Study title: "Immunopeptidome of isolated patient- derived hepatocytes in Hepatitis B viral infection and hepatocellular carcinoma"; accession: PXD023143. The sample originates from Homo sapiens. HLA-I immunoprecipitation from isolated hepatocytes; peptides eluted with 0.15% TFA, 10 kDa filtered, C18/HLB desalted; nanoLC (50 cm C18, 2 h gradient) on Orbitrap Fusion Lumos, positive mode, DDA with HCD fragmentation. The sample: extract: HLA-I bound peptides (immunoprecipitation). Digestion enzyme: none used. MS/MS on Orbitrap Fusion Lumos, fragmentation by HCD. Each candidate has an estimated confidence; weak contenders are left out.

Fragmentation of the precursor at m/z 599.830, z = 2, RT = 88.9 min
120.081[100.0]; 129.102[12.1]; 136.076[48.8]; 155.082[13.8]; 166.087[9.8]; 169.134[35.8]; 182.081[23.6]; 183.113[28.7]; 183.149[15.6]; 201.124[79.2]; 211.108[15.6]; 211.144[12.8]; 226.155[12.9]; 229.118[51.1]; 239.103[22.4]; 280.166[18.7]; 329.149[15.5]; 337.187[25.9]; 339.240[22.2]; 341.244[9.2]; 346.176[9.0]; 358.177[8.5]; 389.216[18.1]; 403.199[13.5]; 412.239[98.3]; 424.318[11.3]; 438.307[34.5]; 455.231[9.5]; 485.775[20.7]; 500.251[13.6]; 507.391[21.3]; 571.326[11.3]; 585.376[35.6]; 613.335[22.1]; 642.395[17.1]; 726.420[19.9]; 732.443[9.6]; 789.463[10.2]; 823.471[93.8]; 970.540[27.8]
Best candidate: EVFPLKVFGY
Match probability: 0.99
Chemical formula: C61H87N11O14; Intensity explained: 72%; Backbone bonds with an ion: 6 of 9; Protein's organism: Homo sapiens
Fragment annotation: 120.081 F immonium | 136.076 Y immonium | 182.081 y_1 | 183.149 internal-PL-CO | 201.124 a_2 | 211.108 b_2-H2O | 211.144 internal-PL | 229.118 b_2 | 239.103 y_2 | 339.240 internal-PLK | 358.177 b_3-H2O | 412.239 y_7++ | 438.307 internal-PLKV | 455.231 b_4-H2O | 485.775 y_8++ | 585.376 internal-PLKVF | 613.335 y_5 | 642.395 internal-PLKVFG | 726.420 y_6 | 823.471 y_7 | 970.540 y_8